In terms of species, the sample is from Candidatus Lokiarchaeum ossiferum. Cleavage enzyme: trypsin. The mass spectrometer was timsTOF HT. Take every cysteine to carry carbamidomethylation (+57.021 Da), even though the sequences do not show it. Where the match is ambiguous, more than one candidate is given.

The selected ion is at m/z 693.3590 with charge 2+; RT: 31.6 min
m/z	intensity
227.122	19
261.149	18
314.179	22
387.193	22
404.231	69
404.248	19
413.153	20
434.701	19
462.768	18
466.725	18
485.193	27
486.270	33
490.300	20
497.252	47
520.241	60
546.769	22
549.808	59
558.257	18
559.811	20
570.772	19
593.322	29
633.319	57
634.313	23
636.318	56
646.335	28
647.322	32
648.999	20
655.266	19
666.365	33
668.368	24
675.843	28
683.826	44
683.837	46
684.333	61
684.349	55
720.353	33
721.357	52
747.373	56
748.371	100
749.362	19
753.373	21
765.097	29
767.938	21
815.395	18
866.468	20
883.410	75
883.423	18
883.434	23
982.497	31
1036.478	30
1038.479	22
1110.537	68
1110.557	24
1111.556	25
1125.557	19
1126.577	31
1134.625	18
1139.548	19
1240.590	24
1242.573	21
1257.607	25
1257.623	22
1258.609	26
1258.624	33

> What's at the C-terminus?
Lysine, i.e. K.

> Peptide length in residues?
12 residues long.

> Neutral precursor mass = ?
That works out to 1384.703 Da: (m/z − 1.00728) × 2.

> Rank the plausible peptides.
KFQVYSIGSDNK
Certainty: almost certain

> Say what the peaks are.
y8 883.410
b3 404.231
y10 1110.537
y5 520.241
y6 633.319
precursor-H2O++ 684.349
b9-NH3++ 497.252
b4-NH3 486.270
b5 666.365
y7 720.353
y9 982.497
y11 13C 1258.609
y11 1257.607
y11-NH3 1240.590
y10-H2O++ 546.769
b7 866.468
b10 1125.557

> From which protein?
CR-type domain-containing protein (NEF87_000991, A0ABY6HMQ9), residues 338 to 349.

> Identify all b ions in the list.
b3, b5, b7 and b10.